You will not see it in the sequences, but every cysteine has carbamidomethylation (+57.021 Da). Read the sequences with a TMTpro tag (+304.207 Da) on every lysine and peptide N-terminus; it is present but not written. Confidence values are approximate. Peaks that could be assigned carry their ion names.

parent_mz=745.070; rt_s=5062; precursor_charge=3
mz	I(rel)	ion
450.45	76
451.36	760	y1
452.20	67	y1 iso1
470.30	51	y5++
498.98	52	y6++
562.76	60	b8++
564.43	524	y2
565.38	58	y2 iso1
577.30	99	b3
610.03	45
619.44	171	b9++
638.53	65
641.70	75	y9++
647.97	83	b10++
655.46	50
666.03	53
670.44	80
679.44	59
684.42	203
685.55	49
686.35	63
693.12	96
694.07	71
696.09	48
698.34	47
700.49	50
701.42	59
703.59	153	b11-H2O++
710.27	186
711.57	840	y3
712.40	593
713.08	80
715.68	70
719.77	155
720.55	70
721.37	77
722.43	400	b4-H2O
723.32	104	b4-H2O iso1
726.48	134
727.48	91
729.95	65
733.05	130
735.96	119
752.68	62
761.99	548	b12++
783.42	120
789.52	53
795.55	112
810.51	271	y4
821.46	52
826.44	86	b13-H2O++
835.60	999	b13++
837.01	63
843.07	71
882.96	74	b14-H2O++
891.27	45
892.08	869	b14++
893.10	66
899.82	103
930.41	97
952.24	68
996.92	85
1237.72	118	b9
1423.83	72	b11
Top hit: ANSYPDDGLGEVFLK
ID confidence: firm
Elemental formula: C89[13C]14H159N19[15N]4O31
Monoisotopic mass: 2232.1923 Da
Intensity explained: 63%
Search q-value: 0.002
Observed mass: 2232.188 Da
Specificity: one end was not made by the enzyme

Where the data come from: Source species: Streptomyces venezuelae. Recorded for this sample: strain: NRRL B-65442; material: mycelium from agar colonies; time: 5 days; mixed channels: wild type and mtrA deletion, each on MYM agar and R2YE agar; genome: NZ_CP018074.1. The peptides come from proteins digested with trypsin. The peptide ions were fragmented by CID; the mass spectrometer was Orbitrap Eclipse. Fragment masses are of low resolution, good to about 0.5 m/z.